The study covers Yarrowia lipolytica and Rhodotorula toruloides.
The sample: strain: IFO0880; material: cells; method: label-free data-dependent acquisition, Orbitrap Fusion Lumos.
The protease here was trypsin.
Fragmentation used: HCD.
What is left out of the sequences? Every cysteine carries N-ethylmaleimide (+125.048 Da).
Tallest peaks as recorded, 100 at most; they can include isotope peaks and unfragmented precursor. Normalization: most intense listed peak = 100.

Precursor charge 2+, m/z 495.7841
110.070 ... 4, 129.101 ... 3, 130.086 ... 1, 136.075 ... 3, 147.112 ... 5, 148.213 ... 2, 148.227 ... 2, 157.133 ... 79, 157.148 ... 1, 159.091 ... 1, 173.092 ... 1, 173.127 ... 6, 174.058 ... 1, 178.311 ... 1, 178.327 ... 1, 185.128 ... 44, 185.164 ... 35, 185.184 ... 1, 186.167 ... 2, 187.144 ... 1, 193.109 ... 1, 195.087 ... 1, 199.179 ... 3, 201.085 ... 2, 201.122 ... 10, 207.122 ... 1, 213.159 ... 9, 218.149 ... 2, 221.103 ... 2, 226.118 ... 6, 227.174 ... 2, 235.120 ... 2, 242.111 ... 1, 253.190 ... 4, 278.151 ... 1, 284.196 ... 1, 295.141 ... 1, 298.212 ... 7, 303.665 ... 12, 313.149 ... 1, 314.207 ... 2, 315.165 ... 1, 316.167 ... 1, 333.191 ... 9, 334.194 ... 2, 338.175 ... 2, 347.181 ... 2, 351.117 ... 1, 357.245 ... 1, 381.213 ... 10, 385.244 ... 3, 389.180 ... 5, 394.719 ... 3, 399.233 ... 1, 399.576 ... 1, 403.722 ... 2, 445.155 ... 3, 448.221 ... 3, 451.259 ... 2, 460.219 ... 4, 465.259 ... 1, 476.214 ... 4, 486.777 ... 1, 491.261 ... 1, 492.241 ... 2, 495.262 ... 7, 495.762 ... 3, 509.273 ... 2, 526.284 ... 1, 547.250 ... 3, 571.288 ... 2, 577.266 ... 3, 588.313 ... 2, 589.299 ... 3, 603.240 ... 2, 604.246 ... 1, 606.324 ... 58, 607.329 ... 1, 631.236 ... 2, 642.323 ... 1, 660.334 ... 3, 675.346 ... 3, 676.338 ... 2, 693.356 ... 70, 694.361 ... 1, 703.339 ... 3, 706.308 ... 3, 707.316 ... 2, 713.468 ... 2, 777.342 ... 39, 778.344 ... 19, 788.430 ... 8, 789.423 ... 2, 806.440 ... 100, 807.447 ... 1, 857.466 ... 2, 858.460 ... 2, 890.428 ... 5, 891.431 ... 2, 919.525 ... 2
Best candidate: ALLSPQYAK
Est. probability: 0.99
Alternatives: n/a
Calculated monoisotopic mass: 989.5546 Da | Precursor error: -0.9 ppm | Matched intensity: 68% | Bond coverage: 8 of 8 | Measured neutral mass: 989.554 Da
Peak annotations: 129.101 (y1-18), 130.086 (y1-17), 136.075 (imm Y), 147.112 (y1), 157.133 (a2), 185.128 (b2), 199.179 (LL-28 internal), 201.122 (y2-17), 218.149 (y2), 226.118 (PQ internal), 227.174 (LL internal), 295.141 (SPQ-18 internal), 298.212 (b3), 303.665 (y5(2+)), 313.149 (SPQ internal), 314.207 (LLS internal), 338.175 (y6-18(2+)), 347.181 (y6(2+)), 381.213 (y3), 385.244 (b4), 389.180 (PQY internal), 394.719 (y7-18(2+)), 403.722 (y7(2+)), 451.259 (y8-18(2+)), 460.219 (PQYA internal), 476.214 (SPQY internal), 486.777 (precursor-18(2+)), 491.261 (y4-18), 492.241 (y4-17), 509.273 (y4), 589.299 (y5-17), 606.324 (y5), 607.329 (y5 M+1), 675.346 (y6-18), 693.356 (y6), 694.361 (y6 M+1), 788.430 (y7-18), 806.440 (y7), 807.447 (y7 M+1), 919.525 (y8)
Likely co-fragmented peptide: VIAEEDWK/2 at m/z 495.25, with 213.159 (b2), 284.196 (b3), 333.191 (y2), 448.221 (y3), 706.308 (y5), 777.342 (y6), 890.428 (y7)